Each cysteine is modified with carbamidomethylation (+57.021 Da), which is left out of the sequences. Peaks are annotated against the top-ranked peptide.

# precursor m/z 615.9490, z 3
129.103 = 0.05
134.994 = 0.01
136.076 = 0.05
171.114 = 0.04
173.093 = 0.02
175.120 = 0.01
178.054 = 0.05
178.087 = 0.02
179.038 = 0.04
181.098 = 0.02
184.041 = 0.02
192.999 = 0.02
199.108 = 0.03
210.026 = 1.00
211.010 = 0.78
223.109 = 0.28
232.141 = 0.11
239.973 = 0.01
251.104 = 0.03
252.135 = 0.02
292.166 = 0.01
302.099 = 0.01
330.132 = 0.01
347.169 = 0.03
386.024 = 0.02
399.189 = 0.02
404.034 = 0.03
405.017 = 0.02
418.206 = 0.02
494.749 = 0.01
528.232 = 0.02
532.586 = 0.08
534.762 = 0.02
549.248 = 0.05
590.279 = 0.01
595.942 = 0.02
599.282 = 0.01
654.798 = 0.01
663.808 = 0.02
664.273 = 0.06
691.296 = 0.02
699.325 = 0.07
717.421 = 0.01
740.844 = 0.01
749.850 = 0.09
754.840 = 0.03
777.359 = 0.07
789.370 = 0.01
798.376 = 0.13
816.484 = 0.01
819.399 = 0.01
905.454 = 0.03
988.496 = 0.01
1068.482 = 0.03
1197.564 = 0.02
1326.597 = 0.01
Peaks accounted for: 136.076 [immonium Y], 175.120 [y1], 223.109 [a2], 232.141 [y2], 251.104 [b2], 330.132 [int AEE], 347.169 [y3], 399.189 [int PTAE], 418.206 [y4], 528.232 [int PTAEE], 532.586 [y14+++], 534.762 [y9++], 549.248 [y5], 590.279 [y10-H2O++], 599.282 [y10++], 654.798 [y11-H2O++], 663.808 [y11++], 664.273 [y6], 691.296 [int PTAEEY], 699.325 [y12++], 740.844 [y13-H2O++], 749.850 [y13++], 777.359 [y7], 789.370 [y14-H2O++], 798.376 [y14++], 905.454 [y8], 1197.564 [y10], 1326.597 [y11]
Leading candidate: SYPTAEEYKLDMAN[Deamidated]GR (prob. 99%)
Cleavages seen: 14 of 15

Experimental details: Digestion was done with trypsin. Instrument for these spectra: Q Exactive.